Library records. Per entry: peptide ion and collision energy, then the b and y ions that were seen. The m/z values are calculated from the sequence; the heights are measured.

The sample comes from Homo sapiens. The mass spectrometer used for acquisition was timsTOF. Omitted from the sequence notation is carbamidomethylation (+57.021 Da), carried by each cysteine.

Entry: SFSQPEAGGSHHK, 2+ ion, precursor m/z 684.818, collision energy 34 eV
m/z 235.108; intensity 65; ann b2,
m/z 284.172; intensity 16; ann y2,
m/z 322.140; intensity 43; ann b3,
m/z 421.231; intensity 26; ann y3,
m/z 450.198; intensity 16; ann b4,
m/z 508.263; intensity 30; ann y4,
m/z 547.251; intensity 27; ann b5,
m/z 565.284; intensity 61; ann y5,
m/z 622.306; intensity 22; ann y6,
m/z 693.343; intensity 62; ann y7,
m/z 747.331; intensity 19; ann b7,
m/z 822.385; intensity 69; ann y8,
m/z 861.374; intensity 10; ann b9,
m/z 919.438; intensity 100; ann y9,
m/z 1085.465; intensity 20; ann b11,
m/z 1134.529; intensity 32; ann y11

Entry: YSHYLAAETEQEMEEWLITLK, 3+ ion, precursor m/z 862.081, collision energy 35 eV
m/z 260.197; intensity 66; ann y2,
m/z 361.245; intensity 45; ann y3,
m/z 388.162; intensity 16; ann b3,
m/z 474.329; intensity 94; ann y4,
m/z 518.740; intensity 26; ann b9(2+),
m/z 551.225; intensity 16; ann b4,
m/z 581.812; intensity 44; ann y9(2+),
m/z 583.262; intensity 46; ann b10(2+),
m/z 587.413; intensity 21; ann y5,
m/z 646.334; intensity 16; ann y10(2+),
m/z 647.291; intensity 45; ann b11(2+),
m/z 664.309; intensity 33; ann b5,
m/z 710.363; intensity 46; ann y11(2+),
m/z 711.812; intensity 30; ann b12(2+),
m/z 735.346; intensity 11; ann b6,
m/z 773.492; intensity 20; ann y6,
m/z 774.884; intensity 47; ann y12(2+),
m/z 777.332; intensity 35; ann b13(2+),
m/z 806.383; intensity 29; ann b7,
m/z 825.408; intensity 10; ann y13(2+),
m/z 841.854; intensity 30; ann b14(2+),
m/z 902.535; intensity 29; ann y7,
m/z 906.375; intensity 100; ann b15(2+),
m/z 935.426; intensity 18; ann b8,
m/z 999.415; intensity 31; ann b16(2+),
m/z 1031.577; intensity 13; ann y8,
m/z 1036.473; intensity 18; ann b9,
m/z 1055.957; intensity 19; ann b17(2+),
m/z 1099.040; intensity 10; ann y18(2+),
m/z 1112.499; intensity 41; ann b18(2+),
m/z 1162.618; intensity 15; ann y9,
m/z 1163.023; intensity 29; ann b19(2+),
m/z 1165.516; intensity 33; ann b10,
m/z 1211.086; intensity 20; ann y20(2+),
m/z 1219.565; intensity 28; ann b20(2+),
m/z 1291.660; intensity 12; ann y10,
m/z 1293.575; intensity 14; ann b11,
m/z 1419.719; intensity 9; ann y11,
m/z 1422.617; intensity 43; ann b12,
m/z 1548.761; intensity 17; ann y12

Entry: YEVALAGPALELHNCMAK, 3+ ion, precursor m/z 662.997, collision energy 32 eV
m/z 293.113; intensity 71; ann b2,
m/z 392.182; intensity 34; ann b3,
m/z 463.219; intensity 25; ann b4,
m/z 509.221; intensity 18; ann y4,
m/z 558.270; intensity 31; ann y9(2+),
m/z 576.303; intensity 13; ann b5,
m/z 623.264; intensity 14; ann y5,
m/z 642.315; intensity 44; ann y11(2+),
m/z 647.340; intensity 21; ann b6,
m/z 670.826; intensity 29; ann y12(2+),
m/z 704.361; intensity 26; ann b7,
m/z 706.345; intensity 44; ann y13(2+),
m/z 760.323; intensity 21; ann y6,
m/z 762.887; intensity 44; ann y14(2+),
m/z 798.405; intensity 100; ann y15(2+),
m/z 847.939; intensity 28; ann y16(2+),
m/z 872.451; intensity 9; ann b9,
m/z 873.407; intensity 26; ann y7,
m/z 912.461; intensity 11; ann y17(2+),
m/z 1002.450; intensity 24; ann y8,
m/z 1114.578; intensity 36; ann b11,
m/z 1115.534; intensity 13; ann y9,
m/z 1186.571; intensity 12; ann y10,
m/z 1283.624; intensity 25; ann y11,
m/z 1411.682; intensity 23; ann y13

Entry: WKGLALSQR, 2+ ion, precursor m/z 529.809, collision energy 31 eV
m/z 303.178; intensity 44; ann y2,
m/z 390.210; intensity 100; ann y3,
m/z 485.287; intensity 34; ann b4,
m/z 503.294; intensity 54; ann y4,
m/z 556.324; intensity 34; ann b5,
m/z 574.331; intensity 86; ann y5,
m/z 669.408; intensity 16; ann b6,
m/z 744.436; intensity 36; ann y7,
m/z 884.499; intensity 40; ann b8